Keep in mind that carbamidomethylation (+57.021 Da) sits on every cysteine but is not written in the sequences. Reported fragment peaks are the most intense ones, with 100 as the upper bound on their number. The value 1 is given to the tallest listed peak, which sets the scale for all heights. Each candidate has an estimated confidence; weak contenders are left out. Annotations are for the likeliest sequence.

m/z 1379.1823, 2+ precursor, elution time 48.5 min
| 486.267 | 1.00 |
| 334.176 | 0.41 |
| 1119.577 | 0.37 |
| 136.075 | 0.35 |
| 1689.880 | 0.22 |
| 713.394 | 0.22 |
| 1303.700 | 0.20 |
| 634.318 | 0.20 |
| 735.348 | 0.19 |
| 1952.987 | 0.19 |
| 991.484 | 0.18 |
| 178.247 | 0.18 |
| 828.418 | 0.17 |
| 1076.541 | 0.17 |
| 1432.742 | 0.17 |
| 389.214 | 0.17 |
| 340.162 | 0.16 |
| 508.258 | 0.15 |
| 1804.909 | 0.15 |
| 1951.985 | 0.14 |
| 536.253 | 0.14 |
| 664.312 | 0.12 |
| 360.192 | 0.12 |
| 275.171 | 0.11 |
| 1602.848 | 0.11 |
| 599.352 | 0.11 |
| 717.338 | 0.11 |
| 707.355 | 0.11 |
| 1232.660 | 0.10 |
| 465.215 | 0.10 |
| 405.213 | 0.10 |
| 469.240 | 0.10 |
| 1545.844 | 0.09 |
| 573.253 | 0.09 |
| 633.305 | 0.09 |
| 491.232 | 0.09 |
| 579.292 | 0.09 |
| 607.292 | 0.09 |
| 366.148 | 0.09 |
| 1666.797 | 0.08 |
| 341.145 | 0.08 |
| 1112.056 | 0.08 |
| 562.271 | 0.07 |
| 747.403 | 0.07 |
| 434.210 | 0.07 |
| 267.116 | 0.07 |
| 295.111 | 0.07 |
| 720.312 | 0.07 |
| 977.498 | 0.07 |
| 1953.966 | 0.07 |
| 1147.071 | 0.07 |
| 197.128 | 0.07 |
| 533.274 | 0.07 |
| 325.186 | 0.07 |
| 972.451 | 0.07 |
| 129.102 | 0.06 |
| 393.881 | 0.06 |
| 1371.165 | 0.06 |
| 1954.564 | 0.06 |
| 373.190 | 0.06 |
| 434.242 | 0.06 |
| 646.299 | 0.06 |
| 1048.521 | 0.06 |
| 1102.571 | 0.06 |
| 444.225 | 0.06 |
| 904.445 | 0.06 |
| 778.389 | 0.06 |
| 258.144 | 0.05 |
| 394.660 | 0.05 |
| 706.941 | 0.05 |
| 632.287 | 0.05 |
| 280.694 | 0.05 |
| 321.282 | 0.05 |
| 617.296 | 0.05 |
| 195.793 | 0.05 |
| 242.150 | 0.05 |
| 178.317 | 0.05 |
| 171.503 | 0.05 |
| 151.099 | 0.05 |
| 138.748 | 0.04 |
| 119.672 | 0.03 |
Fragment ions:
- y2, 275.17
- y3, 389.21
- y4, 486.27
- y5, 599.35
- y6, 713.39
- y7, 828.42
- y8, 991.48
- y9, 1119.58
- y10, 1232.66
- y11, 1303.70
- y12, 1432.74
- y14, 1602.85
- y15, 1689.88
- y16, 1804.91
- y17, 1951.99
- y22++, 1147.07
- b3, 334.18
- b4, 465.22
- b5, 536.25
- b6, 607.29
- b7, 664.31
- b8, 735.35
- y1-H2O, 129.10
- y2-NH3, 258.14
- y4-NH3, 469.24
- b7-H2O, 646.30
- b8-H2O, 717.34
- a5, 508.26
- a6, 579.29
- a8, 707.36
- internal YM-CO, 267.12
- internal YM, 295.11
- internal NLP, 325.19
- internal PNQ, 340.16
- internal YMA, 366.15
- imm Y, 136.08
- y17 13C, 1952.99
Candidates:
- GLYMAAGAAFDSGIEAIKYDNLPNQK - 0.99
PTMs: none
Elemental formula: C123H189N31O39S
Theoretical neutral mass: 2756.3480 Da
Precursor error: +0.8 ppm
Intensity explained: 66%
Cleavages seen: 21 of 25
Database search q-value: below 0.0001
Measured neutral mass: 2756.350 Da

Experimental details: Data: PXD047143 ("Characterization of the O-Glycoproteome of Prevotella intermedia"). Sampled organism(s): Prevotella intermedia ATCC 25611 = DSM 20706. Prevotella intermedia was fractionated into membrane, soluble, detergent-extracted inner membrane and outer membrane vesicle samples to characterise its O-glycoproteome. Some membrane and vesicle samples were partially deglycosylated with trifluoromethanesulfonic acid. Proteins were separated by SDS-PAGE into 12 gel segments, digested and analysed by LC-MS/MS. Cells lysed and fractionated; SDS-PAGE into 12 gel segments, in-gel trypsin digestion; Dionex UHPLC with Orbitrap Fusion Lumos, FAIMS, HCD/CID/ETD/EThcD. Sample details: strain: ATCC 25611. Cleavage enzyme: trypsin. Acquisition was done on Orbitrap Fusion Lumos.